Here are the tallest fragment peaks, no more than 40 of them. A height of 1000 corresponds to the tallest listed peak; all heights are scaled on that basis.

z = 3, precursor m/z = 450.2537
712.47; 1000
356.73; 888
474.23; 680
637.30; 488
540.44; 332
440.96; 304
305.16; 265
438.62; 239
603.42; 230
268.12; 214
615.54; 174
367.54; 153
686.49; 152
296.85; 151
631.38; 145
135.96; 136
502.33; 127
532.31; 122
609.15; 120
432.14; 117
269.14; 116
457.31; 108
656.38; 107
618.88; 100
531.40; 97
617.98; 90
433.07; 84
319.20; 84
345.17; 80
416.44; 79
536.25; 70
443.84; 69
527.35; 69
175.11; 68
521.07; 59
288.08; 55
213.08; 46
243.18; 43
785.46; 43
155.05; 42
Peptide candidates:
  KGSSNYPIEILK [90%]
Modifications: none; Calculated mass: 1347.7398 Da; Error: -0.4 ppm; Intensity explained: 56%; Backbone bonds with an ion: 4 of 11; Protein match: Oligopeptidase F (NWMN_0870, A0A0H3KBV6); Position in protein: 559-570; Taxon: Staphylococcus aureus; Order not shown by the fragments: K1-N5, E9-K12
Annotation:
712.47; 1000 y6
356.73; 888 y6^2+
474.23; 680 b5
637.30; 488 b6
540.44; 332 ?
440.96; 304 ?
305.16; 265 ?
438.62; 239 y7^2+
603.42; 230 ?
268.12; 214 ?
615.54; 174 y5
367.54; 153 b7^2+
686.49; 152 ?
296.85; 151 ?
631.38; 145 ?
135.96; 136 imm. Y
502.33; 127 y4
532.31; 122 ?
609.15; 120 ?
432.14; 117 ?
269.14; 116 ?
457.31; 108 b5-17
656.38; 107 ?
618.88; 100 ?
531.40; 97 ?
617.98; 90 ?
433.07; 84 ?
319.20; 84 b6^2+
345.17; 80 ?
416.44; 79 ?
536.25; 70 b10-18^2+
443.84; 69 ?
527.35; 69 ?
175.11; 68 ?
521.07; 59 ?
288.08; 55 ?
213.08; 46 ?
243.18; 43 y2-17
785.46; 43 ?
155.05; 42 ?

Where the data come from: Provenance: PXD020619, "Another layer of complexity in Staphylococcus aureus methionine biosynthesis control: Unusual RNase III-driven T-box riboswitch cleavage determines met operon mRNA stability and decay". Source species: Staphylococcus aureus subsp. aureus str. Newman. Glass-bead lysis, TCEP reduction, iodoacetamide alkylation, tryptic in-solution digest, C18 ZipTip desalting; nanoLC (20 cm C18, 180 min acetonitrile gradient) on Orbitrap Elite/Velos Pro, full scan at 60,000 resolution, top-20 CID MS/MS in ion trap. Sample conditions: strain: Newman; material: cells; medium: chemically defined medium without methionine; treatment: methionine addition after methionine deprivation; dose: 10 mM methionine. The proteins underwent trypsin digestion. Fragment tolerance: 0.5 m/z.